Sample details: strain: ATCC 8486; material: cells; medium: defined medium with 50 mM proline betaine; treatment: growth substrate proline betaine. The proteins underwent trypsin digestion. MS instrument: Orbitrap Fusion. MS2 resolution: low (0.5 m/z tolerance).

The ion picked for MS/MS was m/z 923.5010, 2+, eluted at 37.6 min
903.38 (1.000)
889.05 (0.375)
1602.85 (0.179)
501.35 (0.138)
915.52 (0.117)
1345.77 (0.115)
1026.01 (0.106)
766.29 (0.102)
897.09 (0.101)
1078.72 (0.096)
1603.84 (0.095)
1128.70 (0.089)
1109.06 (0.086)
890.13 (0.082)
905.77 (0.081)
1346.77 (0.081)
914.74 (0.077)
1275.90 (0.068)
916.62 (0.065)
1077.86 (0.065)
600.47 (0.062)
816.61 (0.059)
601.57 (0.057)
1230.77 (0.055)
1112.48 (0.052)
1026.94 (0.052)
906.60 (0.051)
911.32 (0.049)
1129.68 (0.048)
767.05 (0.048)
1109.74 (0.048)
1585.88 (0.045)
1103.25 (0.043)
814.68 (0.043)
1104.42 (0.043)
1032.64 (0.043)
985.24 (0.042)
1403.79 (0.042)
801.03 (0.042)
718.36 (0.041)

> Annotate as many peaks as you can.
501.35 y5, 600.47 y6, 814.68 y8, 915.52 y9, 1128.70 y11, 1275.90 y12, 1403.79 y13, 816.61 y15 2+, 718.36 b6, 1032.64 b9, 1345.77 b12, 1602.85 b15, 1585.88 b15-NH3, 914.74 precursor-H2O 2+, 916.62 y9 M+1, 1129.68 y11 M+1, 1346.77 b12 M+1, 1603.84 b15 M+1

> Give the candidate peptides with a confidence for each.
DVVEQFNVTTLVSGLPK (99%)

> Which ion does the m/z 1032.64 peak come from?
The signal at m/z 1032.64 corresponds to b9, namely the first 9 residues (DVVEQFNVT), charge 1+.

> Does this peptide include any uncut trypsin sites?
None.

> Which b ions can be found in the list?
b6, b9, b12 and b15.